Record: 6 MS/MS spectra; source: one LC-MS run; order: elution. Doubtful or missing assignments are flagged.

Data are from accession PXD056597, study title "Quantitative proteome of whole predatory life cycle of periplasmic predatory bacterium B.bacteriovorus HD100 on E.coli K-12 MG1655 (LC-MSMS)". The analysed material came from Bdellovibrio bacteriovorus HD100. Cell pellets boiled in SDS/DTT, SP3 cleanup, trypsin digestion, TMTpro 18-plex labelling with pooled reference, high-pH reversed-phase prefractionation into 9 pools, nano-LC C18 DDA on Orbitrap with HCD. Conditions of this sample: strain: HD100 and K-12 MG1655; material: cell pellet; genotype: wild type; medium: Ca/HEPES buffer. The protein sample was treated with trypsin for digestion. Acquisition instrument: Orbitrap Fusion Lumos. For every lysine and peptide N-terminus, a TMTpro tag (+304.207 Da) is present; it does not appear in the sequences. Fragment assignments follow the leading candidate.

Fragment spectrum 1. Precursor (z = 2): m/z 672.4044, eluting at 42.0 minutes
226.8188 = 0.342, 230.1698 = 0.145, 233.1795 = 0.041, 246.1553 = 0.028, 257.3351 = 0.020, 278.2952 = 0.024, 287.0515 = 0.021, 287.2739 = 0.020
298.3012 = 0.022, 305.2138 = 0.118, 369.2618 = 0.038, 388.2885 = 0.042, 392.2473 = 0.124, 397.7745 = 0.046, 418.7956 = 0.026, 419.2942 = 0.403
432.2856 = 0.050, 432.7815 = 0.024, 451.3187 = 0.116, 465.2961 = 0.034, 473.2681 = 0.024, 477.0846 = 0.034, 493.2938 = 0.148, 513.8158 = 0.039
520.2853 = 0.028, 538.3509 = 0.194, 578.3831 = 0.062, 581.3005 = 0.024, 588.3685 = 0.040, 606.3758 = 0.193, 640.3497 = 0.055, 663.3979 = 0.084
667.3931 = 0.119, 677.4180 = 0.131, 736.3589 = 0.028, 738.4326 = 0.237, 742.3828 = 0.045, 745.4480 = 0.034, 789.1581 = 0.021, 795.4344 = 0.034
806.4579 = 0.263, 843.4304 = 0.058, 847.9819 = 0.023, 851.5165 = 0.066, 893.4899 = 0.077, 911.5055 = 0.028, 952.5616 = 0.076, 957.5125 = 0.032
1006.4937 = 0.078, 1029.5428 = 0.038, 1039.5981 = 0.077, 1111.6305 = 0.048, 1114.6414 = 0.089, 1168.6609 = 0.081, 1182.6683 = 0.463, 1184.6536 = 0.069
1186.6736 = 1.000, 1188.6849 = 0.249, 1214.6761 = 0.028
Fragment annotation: nothing assigned
Proposed peptide: unidentified

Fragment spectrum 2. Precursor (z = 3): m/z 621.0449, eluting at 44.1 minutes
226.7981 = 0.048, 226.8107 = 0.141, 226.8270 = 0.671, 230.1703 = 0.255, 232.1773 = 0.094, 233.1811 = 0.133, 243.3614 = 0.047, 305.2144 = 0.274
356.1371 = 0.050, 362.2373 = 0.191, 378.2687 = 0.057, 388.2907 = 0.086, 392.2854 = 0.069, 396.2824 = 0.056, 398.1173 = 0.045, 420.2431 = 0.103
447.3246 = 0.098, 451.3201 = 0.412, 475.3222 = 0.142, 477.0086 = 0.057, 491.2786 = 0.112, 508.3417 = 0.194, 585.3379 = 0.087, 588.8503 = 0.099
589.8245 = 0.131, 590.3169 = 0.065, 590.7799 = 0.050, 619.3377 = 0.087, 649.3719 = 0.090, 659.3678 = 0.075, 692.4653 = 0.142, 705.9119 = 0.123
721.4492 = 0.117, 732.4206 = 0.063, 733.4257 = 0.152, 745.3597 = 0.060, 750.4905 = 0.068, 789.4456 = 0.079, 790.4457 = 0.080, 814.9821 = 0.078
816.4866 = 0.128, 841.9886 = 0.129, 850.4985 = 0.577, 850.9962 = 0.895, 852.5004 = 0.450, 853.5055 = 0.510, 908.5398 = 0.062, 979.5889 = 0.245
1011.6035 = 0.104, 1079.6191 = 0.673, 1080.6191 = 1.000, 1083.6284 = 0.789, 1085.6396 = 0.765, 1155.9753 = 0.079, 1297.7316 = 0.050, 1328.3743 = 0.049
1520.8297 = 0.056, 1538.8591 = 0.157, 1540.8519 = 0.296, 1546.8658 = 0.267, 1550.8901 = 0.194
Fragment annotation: 451.32 -> y1 +K | 692.47 -> y4 +AGI | 908.54 -> y6 +SE | 721.45 -> y8 2+ +TK | 420.24 -> b1 +D | 585.34 -> b5 2+ | 1297.73 -> b7 +AG | 649.37 -> b7 2+ | 705.91 -> b8 2+ +I | 305.21 -> tag ion
Proposed peptide: DTKSEAGIK [0.60]

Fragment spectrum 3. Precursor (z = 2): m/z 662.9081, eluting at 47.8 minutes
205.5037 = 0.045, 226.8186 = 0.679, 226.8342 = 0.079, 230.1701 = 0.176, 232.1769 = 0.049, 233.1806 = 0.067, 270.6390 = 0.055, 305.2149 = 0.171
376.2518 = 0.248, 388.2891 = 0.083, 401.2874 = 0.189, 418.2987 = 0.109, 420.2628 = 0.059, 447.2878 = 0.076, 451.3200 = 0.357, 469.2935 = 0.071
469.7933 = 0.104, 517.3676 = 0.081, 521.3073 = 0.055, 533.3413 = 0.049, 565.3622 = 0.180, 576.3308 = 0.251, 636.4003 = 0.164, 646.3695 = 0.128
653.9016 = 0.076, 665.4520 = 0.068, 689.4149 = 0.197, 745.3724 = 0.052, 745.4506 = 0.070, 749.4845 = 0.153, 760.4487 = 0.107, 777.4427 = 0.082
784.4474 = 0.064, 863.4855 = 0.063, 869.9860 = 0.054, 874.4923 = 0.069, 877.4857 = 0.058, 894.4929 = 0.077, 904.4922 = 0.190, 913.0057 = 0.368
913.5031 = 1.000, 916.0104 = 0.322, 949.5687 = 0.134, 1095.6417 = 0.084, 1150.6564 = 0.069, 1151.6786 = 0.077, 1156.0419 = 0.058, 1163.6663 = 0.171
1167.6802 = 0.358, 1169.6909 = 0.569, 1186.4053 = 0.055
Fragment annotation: 451.32 -> y1 +K | 565.36 -> y2 +N | 636.40 -> y3 +A | 749.48 -> y4 +L | 949.57 -> y6 +AE | 376.25 -> b1 +A | 447.29 -> b2 +A | 576.33 -> b3 +E | 689.41 -> b4 +L | 760.45 -> b5 +A | 874.49 -> b6 +N | 653.90 -> prec-H2O 2+ | 305.21 -> tag ion
Proposed peptide: AAELANK [0.90]

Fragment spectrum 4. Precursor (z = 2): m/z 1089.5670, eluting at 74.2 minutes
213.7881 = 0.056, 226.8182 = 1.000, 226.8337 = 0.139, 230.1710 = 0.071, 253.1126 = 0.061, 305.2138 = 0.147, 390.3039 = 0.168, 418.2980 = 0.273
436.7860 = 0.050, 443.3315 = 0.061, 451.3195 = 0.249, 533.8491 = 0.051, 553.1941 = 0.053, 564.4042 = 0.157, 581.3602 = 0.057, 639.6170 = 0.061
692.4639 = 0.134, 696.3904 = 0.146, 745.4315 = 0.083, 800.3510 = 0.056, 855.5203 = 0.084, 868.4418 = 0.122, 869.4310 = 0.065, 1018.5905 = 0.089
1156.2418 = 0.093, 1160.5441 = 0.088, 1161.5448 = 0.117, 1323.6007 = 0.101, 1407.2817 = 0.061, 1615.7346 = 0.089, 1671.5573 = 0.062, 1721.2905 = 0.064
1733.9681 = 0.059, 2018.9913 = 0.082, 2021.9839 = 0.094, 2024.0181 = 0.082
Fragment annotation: 451.32 -> y1 +K | 564.40 -> y2 +L | 692.46 -> y3 +Q | 855.52 -> y4 +Y | 1018.59 -> y5 +Y | 418.30 -> b1 +I | 581.36 -> b2 +Y | 696.39 -> b3 +D | 868.44 -> b5 +GD | 1160.54 -> b7 +YE | 1323.60 -> b8 +Y | 390.30 -> a1 | 305.21 -> tag ion | 1161.54 -> b7 isotope
Proposed peptide: IYDGDYEYYQLK [0.99]

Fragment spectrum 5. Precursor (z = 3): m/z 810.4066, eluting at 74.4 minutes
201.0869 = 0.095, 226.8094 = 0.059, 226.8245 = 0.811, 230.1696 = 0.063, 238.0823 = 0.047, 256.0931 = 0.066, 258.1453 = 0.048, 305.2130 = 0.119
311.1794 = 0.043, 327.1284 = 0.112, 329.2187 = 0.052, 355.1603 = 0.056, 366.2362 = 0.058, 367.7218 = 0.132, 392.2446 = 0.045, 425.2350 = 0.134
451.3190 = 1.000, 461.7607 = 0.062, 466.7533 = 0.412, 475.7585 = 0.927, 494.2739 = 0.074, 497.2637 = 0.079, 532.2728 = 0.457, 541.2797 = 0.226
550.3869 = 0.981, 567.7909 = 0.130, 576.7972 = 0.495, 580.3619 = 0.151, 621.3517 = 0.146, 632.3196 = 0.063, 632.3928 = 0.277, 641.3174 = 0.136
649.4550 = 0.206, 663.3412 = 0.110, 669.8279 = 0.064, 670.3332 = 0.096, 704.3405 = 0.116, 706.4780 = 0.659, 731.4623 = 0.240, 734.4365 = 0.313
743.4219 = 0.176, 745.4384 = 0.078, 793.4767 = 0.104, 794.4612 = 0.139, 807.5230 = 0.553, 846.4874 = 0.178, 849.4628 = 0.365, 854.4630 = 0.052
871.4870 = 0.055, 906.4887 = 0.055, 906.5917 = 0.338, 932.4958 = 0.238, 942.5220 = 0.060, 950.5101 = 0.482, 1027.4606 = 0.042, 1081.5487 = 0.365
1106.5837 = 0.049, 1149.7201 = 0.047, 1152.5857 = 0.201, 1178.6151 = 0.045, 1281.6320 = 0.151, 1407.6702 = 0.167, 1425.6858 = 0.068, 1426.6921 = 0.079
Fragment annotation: nothing assigned
Proposed peptide: no confident match
A peptide near this m/z would explain some peaks: SQTLDTMAEGSVVTGVVK, charge 3, m/z 810.78; its peaks: 451.32 -> y1 | 550.39 -> y2 | 621.35 -> b3 | 649.46 -> y3 | 706.48 -> y4 | 734.44 -> b4 | 807.52 -> y5 | 849.46 -> b5 | 906.59 -> y6 | 950.51 -> b6 | 1081.55 -> b7 | 1149.72 -> y9 | 1152.59 -> b8 | 1281.63 -> b9 | 1425.69 -> b11

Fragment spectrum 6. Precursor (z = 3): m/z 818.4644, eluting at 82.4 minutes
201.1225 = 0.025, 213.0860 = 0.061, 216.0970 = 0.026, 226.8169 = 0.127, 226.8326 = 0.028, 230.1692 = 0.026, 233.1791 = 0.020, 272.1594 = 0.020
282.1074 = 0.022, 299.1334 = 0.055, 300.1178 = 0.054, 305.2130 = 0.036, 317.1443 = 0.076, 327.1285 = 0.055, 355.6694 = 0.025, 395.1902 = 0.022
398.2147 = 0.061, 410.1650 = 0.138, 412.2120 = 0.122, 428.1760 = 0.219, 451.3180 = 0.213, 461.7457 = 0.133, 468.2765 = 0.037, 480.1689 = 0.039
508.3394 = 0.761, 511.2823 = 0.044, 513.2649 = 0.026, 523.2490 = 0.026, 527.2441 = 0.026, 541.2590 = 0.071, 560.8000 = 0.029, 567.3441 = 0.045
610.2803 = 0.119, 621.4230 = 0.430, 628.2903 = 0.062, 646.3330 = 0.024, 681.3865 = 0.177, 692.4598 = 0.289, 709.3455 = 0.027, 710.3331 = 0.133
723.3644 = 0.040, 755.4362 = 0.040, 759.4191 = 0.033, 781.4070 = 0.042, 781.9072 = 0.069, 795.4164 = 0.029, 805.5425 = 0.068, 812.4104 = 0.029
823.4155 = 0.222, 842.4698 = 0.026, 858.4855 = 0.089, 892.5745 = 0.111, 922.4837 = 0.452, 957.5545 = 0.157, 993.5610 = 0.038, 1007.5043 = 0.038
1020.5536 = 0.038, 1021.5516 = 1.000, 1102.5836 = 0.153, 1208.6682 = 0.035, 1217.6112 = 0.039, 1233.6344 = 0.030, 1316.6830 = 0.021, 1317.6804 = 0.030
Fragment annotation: 451.32 -> y1 +K | 508.34 -> y2 +G | 621.42 -> y3 +I | 692.46 -> y4 +A | 805.54 -> y5 +L | 892.57 -> y6 +S | 710.33 -> b3 +EM[+15.9949]E | 823.42 -> b4 +I | 922.48 -> b5 +V | 1021.55 -> b6 +V | 1233.63 -> b8 +PD | 646.33 -> b3-CH4SO | 759.42 -> b4-CH4SO | 858.49 -> b5-CH4SO | 957.55 -> b6-CH4SO | 795.42 -> a4 | 993.56 -> a6 | 201.12 -> LS internal | 213.09 -> PD internal | 216.10 -> SQ internal | 272.16 -> SLA internal | 282.11 -> PDS-H2O internal | 300.12 -> PDS internal | 428.18 -> PDSQ internal | 541.26 -> PDSQL internal | 628.29 -> PDSQLS internal | 305.21 -> tag ion
Proposed peptide: EM[+15.9949]EIVVPDSQLSLAIGK [0.99]